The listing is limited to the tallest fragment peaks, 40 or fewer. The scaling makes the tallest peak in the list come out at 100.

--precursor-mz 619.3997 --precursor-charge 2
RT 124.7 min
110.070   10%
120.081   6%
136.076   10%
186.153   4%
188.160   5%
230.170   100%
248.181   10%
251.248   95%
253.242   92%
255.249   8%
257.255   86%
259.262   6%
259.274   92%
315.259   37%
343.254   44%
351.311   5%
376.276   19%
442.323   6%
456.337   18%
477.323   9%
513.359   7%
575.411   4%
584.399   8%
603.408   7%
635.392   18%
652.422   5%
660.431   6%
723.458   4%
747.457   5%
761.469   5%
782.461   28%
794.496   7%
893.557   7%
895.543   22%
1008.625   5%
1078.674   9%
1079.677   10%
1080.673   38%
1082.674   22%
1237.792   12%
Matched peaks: {"376.276": "y1", "477.323": "y2", "635.392": "y4", "782.461": "y5", "895.543": "y6", "343.254": "b1", "456.337": "b2", "603.408": "b3", "660.431": "b4", "761.469": "b5", "315.259": "a1", "575.411": "a3", "1237.792": "precursor", "120.081": "immonium F", "230.170": "whole tag"}
Possible peptides: {"(tmt)-IIFGTTK(tmt)": "99%"}
Mods: a TMT 6/10/11-plex tag on the N-terminus and a TMT 6/10/11-plex tag on K7
Formula: C53[13C]8H102N10[15N]2O14
Bonds covered: 6 of 6
From protein: Kinesin-like protein 6 (MGAL_10B076304, A0A8B6FW02)
Residues: 523-529
Organism: Mytilus galloprovincialis
Observed mass: 1236.785 Da
Order not fixed by the main ion series: none

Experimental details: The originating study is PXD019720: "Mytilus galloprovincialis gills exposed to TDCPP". Source organism: Mytilus galloprovincialis. Sample details: run type: fraction series; material: gills; mixed conditions: control, solvent control (acetone) and TDCPP 10 µg/L at 7 and 28 days; extract: high pH reversed-phase peptide fraction; fraction: fraction 8. The proteins were cleaved with trypsin. Tandem mass spectra were obtained on LTQ Orbitrap Elite.